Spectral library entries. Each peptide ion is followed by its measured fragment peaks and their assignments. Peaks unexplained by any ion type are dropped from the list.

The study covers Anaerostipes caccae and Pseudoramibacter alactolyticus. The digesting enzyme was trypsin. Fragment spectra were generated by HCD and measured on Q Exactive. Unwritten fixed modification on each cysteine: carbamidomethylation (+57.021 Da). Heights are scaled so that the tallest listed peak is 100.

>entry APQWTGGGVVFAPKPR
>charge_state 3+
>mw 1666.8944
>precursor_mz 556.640
m/z,Height,Annotation
120.081,40,Imm-F
141.102,17,a2
159.092,9,Imm-W
169.097,12,b2
175.119,9,y1
226.119,23,int. PQ
226.155,7,int. PK
249.163,24,y4^2
272.171,20,y2
284.681,12,y5^2
288.133,6,int. WT
297.157,8,b3
358.219,12,y6^2
412.200,8,int. PQW
497.320,100,y4
532.964,7,y15^3
533.297,11,y15^3 iso1
542.818,16,y11^2
568.358,52,y5
593.344,18,y12^2
686.381,7,y13^2
715.427,97,y6
741.409,11,y14-H2O^2
741.900,11,y14-NH3^2
755.349,13,b8
814.494,44,y7
854.417,26,b9
953.485,16,b10
1027.604,8,y10
1084.627,21,y11
1185.686,15,y12
END
Confidence in the match: confident, 99%

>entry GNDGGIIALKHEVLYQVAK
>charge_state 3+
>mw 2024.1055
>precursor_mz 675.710
m/z,Height,Annotation
147.112,36,y1
155.045,43,b2-NH3
157.133,23,int. IA-CO
172.071,63,b2
185.128,30,int. IA
200.139,37,y2-H2O
218.150,51,y2
230.077,34,int. ND
270.072,36,b3-NH3
287.099,34,b3
317.218,43,y3
327.095,25,b4-NH3
384.115,65,b5-NH3
497.201,29,b6-NH3
543.799,39,y9^2
608.342,46,y5
699.914,39,y12^2
721.424,40,y6
756.451,81,y13^2
820.496,47,y7
870.017,45,y16^2
927.529,58,y17^2
949.534,48,y8
1086.598,100,y9
1214.697,26,y10
END
Confidence in the match: confident, 99%

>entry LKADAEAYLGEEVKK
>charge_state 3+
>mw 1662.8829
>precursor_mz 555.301
m/z,Height,Annotation
129.102,71,y1-H2O
130.086,6,y1-NH3
136.076,71,Imm-Y
147.112,12,y1
159.075,7,int. AD-CO
187.071,18,int. AD
201.086,6,int. AE
201.123,11,int. EV-CO
229.118,16,int. EV
242.185,7,b2
258.108,7,int. ADA
275.208,19,y2
316.114,27,int. DAE
374.275,9,y3
387.149,9,int. ADAE
401.736,6,y7^2
415.181,8,int. GEEV
503.317,8,y4
628.330,14,b6
632.355,8,y5
689.382,100,y6
699.367,39,b7
775.907,6,y14^2
802.464,35,y7
862.432,31,b8
965.533,19,y8
1036.567,14,y9
END
Confidence in the match: confident, 99%

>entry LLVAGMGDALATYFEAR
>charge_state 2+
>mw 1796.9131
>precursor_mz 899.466
m/z,Height,Annotation
171.112,4,int. VA
175.119,6,y1
199.181,41,a2
213.160,4,int. LV
227.176,86,b2
228.134,11,int. VAG
246.156,16,y2
284.197,8,int. LVA
326.244,26,b3
341.219,4,int. LVAG
361.117,4,int. GMGD
375.199,5,y3
397.282,4,b4
522.269,10,y4
685.331,13,y5
786.379,32,y6
857.416,55,y7
970.500,39,y8
1041.538,47,y9
1156.563,28,y10
1195.569,3,y11-H2O
1196.574,4,y11-H2O iso1
1213.587,100,y11
1344.627,29,y12
1401.649,98,y13
1472.687,79,y14
1571.754,28,y15
END
Confidence in the match: confident, 99%